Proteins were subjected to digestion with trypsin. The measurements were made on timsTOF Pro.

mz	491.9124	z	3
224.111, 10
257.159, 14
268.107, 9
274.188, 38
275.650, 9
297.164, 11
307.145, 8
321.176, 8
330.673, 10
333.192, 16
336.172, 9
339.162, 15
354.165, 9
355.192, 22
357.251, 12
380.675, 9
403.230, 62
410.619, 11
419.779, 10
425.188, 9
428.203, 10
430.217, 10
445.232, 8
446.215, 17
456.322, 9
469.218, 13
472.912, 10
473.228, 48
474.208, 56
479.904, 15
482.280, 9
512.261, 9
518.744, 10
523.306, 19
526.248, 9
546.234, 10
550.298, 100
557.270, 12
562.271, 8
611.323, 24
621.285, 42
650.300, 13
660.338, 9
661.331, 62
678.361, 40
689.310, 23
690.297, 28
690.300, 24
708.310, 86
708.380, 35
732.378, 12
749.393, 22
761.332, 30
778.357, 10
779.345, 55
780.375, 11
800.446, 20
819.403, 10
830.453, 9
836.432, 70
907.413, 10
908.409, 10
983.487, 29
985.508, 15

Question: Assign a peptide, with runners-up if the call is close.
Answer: QGAPHFSAQFEVR
Assignment confidence: 0.99

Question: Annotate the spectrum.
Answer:
274.188 → y2 +VR
403.230 → y3 +E
550.298 → y4 +F
275.650 → y4++
678.361 → y5 +Q
749.393 → y6 +A
836.432 → y7 +S
983.487 → y8 +F
430.217 → y11+++ +APH
650.300 → b12++
257.159 → y2-NH3
660.338 → y5-H2O
661.331 → y5-NH3
330.673 → y5-H2O++
732.378 → y6-NH3
819.403 → y7-NH3
336.172 → b4-H2O
473.228 → b5-H2O
474.208 → b5-NH3
621.285 → b6-NH3
708.310 → b7-NH3
354.165 → b7-H2O++
778.357 → b8-H2O
779.345 → b8-NH3
907.413 → b9-NH3
469.218 → int PHFS
908.409 → b9-NH3 13C